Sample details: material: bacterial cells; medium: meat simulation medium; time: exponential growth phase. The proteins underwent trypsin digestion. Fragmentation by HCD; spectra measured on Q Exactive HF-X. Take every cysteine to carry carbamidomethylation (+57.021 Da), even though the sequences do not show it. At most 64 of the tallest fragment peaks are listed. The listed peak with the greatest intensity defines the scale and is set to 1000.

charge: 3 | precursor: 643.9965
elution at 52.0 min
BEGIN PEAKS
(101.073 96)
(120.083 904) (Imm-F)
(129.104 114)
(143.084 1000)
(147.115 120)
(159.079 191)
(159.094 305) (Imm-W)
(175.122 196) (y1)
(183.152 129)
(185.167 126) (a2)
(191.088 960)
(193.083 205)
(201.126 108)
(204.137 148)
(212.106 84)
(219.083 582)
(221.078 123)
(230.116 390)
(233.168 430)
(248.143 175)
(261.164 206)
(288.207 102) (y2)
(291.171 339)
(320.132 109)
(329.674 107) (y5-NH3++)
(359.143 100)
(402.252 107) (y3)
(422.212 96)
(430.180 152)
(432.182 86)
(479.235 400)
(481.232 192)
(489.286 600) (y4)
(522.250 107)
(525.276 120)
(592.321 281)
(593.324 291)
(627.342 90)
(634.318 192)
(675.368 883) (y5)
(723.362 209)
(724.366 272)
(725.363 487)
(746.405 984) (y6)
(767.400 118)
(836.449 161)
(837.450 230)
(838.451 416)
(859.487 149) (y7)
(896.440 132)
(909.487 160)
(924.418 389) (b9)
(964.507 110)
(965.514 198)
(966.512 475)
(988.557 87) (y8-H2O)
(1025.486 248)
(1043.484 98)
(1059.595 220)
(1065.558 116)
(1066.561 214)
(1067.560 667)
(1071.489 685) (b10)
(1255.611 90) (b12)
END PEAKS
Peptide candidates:
* VLGEHGDSEFIAWSNIR (0.99)
Modifications: none; Molecular formula: C86H128N24O27; Mass error: +15.3 ppm; Specificity: one end was not made by the enzyme